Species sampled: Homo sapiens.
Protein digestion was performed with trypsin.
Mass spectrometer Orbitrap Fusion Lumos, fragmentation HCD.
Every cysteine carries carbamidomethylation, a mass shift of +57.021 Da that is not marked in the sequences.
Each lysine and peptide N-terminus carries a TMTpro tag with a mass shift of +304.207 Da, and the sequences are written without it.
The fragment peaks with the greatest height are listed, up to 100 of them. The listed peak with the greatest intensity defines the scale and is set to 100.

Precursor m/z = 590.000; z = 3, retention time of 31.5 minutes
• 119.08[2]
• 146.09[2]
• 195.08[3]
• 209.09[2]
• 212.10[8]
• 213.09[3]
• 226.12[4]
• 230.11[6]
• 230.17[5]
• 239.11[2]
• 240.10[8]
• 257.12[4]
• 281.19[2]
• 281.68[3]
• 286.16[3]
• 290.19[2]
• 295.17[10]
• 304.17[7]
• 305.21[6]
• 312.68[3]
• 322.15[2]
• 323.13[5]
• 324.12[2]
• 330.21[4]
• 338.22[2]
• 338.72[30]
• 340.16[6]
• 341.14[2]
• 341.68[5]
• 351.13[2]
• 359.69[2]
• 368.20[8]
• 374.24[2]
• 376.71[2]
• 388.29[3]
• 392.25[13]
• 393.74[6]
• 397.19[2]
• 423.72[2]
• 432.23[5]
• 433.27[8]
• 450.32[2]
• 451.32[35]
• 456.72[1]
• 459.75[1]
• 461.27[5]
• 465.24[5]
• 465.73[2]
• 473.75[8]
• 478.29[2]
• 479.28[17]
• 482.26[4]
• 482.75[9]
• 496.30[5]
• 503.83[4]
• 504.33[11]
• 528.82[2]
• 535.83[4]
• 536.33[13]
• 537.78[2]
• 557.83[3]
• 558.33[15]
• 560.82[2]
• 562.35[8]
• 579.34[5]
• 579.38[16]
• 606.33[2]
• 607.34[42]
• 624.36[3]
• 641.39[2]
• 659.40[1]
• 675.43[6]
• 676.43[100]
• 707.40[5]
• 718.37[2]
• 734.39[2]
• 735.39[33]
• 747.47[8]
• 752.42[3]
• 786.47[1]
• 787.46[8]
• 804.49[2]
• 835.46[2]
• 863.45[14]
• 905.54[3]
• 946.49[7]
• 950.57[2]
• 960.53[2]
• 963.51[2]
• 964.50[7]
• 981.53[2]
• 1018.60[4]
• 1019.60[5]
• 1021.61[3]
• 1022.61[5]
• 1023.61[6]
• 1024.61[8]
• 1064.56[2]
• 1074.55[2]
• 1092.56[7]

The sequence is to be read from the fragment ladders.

The precursor ion (m/z 590.000, charge 3+) has a neutral mass of 1766.978 Da.

For the y series, read from the C-terminus and start from water plus a proton (19.018):
y1 451.32: +432.30 = K(+304.21)
y2 579.38: +128.06 = Q
y3 676.43: +97.05 = P
y4 804.49: +128.06 = Q
y5 905.54: +101.05 = T
The whole peptide (MH+) lies 862.45 above the last y ion, matching an unread stretch

b ions, from the N-terminus, starting at a proton (1.007):
b1 392.25: +391.24 = S with the terminal +304.21
b2 479.28: +87.03 = S
b3 607.34: +128.06 = Q
b4 735.39: +128.05 = Q
b5 863.45: +128.06 = Q
b6 964.50: +101.05 = T
b7 1092.56: +128.06 = Q
(MH+ - H2O) less the final b ion: 657.41 = an unread stretch

matched_peptide = SSQQQTQPQK; calculated_mass = 1766.977 Da.

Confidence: 99%
Fragment assignments: y1 (451.32), y2 (579.38), y2^2 (290.19), y3 (676.43), y3^2 (338.72), y4 (804.49), y5 (905.54), b1 (392.25), b2 (479.28), b3 (607.34), b4 (735.39), b5 (863.45), b6 (964.50), b7 (1092.56), y2-NH3 (562.35), y2-NH3^2 (281.68), y3-NH3 (659.40), y3-NH3^2 (330.21), y4-H2O (786.47), y4-NH3 (787.46), b2-H2O (461.27), b4-NH3 (718.37), b6-H2O (946.49), b7-H2O (1074.55), a3 (579.34), a4 (707.40), a5 (835.46), a7 (1064.56), int QT-H2O (212.10), int QP (226.12), int QT (230.11), int QQ (257.12), intact tag (305.21)